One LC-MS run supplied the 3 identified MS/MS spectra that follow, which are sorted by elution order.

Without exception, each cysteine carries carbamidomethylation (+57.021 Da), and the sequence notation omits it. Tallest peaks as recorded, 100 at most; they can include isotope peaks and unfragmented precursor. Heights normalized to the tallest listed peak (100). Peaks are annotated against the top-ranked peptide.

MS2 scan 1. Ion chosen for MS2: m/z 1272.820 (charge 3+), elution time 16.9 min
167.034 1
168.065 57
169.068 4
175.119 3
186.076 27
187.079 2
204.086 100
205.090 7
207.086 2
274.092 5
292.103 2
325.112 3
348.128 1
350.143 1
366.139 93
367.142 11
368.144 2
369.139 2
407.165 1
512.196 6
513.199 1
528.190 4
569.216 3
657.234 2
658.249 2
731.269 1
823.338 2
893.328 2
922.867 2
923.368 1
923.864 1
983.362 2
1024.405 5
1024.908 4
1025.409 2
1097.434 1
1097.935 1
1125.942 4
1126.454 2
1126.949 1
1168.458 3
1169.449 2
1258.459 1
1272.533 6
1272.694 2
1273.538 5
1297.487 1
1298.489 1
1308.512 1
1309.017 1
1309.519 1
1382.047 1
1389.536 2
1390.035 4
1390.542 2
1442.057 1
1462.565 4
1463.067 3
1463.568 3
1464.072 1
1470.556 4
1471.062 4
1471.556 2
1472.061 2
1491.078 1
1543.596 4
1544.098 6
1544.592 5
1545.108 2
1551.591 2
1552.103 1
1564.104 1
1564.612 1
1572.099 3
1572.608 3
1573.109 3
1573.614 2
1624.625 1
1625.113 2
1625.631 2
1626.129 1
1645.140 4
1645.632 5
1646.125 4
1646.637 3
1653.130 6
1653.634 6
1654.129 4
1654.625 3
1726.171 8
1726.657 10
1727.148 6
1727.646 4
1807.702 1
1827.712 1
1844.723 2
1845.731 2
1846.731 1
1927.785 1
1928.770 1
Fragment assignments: 175.119 -> y1; 823.338 -> y7; 983.362 -> y8; 1168.458 -> y10; 1297.487 -> y11; 168.065 -> HexNAc-2H2O; 186.076 -> HexNAc-H2O; 204.086 -> HexNAc; 366.139 -> HexHexNAc; 512.196 -> HexHexNAcFuc; 528.190 -> Hex2HexNAc; 922.867 -> Y0^2; 1024.405 -> Y1^2; 1097.434 -> Y1+Fuc^2; 1125.942 -> Y2^2; 1844.723 -> Y0; 169.068 -> HexNAc-2H2O isotope; 187.079 -> HexNAc-H2O isotope; 205.090 -> HexNAc isotope; 367.142 -> HexHexNAc isotope; 368.144 -> HexHexNAc 2nd isotope; 513.199 -> HexHexNAcFuc isotope; 923.368 -> Y0^2 isotope; 923.864 -> Y0^2 2nd isotope; 1024.908 -> Y1^2 isotope; 1025.409 -> Y1^2 2nd isotope; 1097.935 -> Y1+Fuc^2 isotope; 1298.489 -> y11 isotope; 1845.731 -> Y0 isotope; 1846.731 -> Y0 2nd isotope
Suggested sequence: FANNTEGQCGTCTNDR with an N-glycan of about 1972 Da, composition not settled 0.90

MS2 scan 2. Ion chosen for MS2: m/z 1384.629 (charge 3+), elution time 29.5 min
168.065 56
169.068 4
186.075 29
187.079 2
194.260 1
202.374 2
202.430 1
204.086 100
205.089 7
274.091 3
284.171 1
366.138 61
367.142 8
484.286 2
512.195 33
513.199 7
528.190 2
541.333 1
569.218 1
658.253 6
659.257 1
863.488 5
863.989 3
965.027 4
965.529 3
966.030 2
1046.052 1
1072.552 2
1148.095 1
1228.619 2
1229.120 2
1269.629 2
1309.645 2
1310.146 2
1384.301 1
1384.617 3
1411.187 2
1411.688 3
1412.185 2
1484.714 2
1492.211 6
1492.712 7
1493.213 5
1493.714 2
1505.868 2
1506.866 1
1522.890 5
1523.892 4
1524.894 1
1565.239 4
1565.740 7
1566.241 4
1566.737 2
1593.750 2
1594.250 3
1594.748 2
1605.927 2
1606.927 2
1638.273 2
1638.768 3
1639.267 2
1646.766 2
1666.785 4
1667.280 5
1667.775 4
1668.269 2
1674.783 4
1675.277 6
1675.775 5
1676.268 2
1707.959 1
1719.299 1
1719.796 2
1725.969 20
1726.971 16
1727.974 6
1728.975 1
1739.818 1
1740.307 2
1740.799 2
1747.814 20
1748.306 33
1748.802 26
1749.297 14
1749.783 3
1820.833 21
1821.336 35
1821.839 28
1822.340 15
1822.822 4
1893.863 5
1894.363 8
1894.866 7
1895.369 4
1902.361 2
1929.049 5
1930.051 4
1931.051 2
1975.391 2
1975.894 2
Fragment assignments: 284.171 -> y2; 484.286 -> y4; 541.333 -> b6; 168.065 -> HexNAc-2H2O; 186.075 -> HexNAc-H2O; 204.086 -> HexNAc; 274.091 -> NeuAc-H2O; 366.138 -> HexHexNAc; 512.195 -> HexHexNAcFuc; 528.190 -> Hex2HexNAc; 863.488 -> Y1^2; 965.027 -> Y2^2; 1046.052 -> Y3^2; 1522.890 -> Y0; 1725.969 -> Y1; 1929.049 -> Y2; 169.068 -> HexNAc-2H2O isotope; 187.079 -> HexNAc-H2O isotope; 205.089 -> HexNAc isotope; 367.142 -> HexHexNAc isotope; 513.199 -> HexHexNAcFuc isotope; 863.989 -> Y1^2 isotope; 965.529 -> Y2^2 isotope; 966.030 -> Y2^2 2nd isotope; 1523.892 -> Y0 isotope; 1524.894 -> Y0 2nd isotope; 1726.971 -> Y1 isotope; 1727.974 -> Y1 2nd isotope; 1728.975 -> Y1 3rd isotope; 1930.051 -> Y2 isotope; 1931.051 -> Y2 2nd isotope
Suggested sequence: VVTVAALGTN[Glycan:HexNAc6Hex6Fuc1NeuAc1]ISIHK via the M+1 peak 0.90
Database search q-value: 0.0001

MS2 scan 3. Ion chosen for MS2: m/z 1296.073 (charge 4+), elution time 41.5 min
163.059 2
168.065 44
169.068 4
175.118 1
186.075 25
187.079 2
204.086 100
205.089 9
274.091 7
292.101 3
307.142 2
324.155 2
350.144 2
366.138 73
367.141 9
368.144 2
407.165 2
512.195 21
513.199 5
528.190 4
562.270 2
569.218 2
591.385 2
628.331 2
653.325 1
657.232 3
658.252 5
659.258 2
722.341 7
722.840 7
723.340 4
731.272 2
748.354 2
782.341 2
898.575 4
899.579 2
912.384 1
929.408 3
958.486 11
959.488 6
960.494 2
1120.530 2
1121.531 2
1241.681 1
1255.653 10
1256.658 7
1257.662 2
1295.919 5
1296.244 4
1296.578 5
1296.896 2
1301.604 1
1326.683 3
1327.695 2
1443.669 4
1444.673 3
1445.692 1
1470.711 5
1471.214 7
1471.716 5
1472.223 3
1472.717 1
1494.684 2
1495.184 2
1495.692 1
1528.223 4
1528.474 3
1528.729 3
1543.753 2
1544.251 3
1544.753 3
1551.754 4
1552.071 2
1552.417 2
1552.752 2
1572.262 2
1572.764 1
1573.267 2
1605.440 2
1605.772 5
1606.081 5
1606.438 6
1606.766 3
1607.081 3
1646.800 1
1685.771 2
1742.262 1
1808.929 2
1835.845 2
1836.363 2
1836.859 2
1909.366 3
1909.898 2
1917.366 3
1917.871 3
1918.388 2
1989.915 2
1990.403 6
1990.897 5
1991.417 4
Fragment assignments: 175.118 -> y1; 562.270 -> y5; 748.354 -> y6; 958.486 -> y8; 1255.653 -> y11; 628.331 -> y11^2; 1326.683 -> y12; 1808.929 -> y17; 782.341 -> b7; 929.408 -> b8; 912.384 -> b8-17; 168.065 -> HexNAc-2H2O; 186.075 -> HexNAc-H2O; 204.086 -> HexNAc; 366.138 -> HexHexNAc; 512.195 -> HexHexNAcFuc; 528.190 -> Hex2HexNAc; 1470.711 -> Y1^2; 1543.753 -> Y1+Fuc^2; 1572.262 -> Y2^2; 169.068 -> HexNAc-2H2O isotope; 187.079 -> HexNAc-H2O isotope; 205.089 -> HexNAc isotope; 367.141 -> HexHexNAc isotope; 368.144 -> HexHexNAc 2nd isotope; 513.199 -> HexHexNAcFuc isotope; 959.488 -> y8 isotope; 960.494 -> y8 2nd isotope; 1256.658 -> y11 isotope; 1257.662 -> y11 2nd isotope; 1327.695 -> y12 isotope; 1471.214 -> Y1^2 isotope; 1471.716 -> Y1^2 2nd isotope; 1472.223 -> Y1^2 3rd isotope; 1544.251 -> Y1+Fuc^2 isotope; 1544.753 -> Y1+Fuc^2 2nd isotope; 1572.764 -> Y2^2 isotope; 1573.267 -> Y2^2 2nd isotope
Suggested sequence: NPNNDQVFPNGTLAPSIPIWGGSWR, glycosylated (about 2442 Da of glycan, composition uncertain), taking the precursor as the M+2 isotope peak 0.90

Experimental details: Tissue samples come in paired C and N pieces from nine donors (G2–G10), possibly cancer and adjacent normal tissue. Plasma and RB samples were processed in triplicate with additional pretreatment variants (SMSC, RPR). The protease here was trypsin. Fragmentation technique: HCD.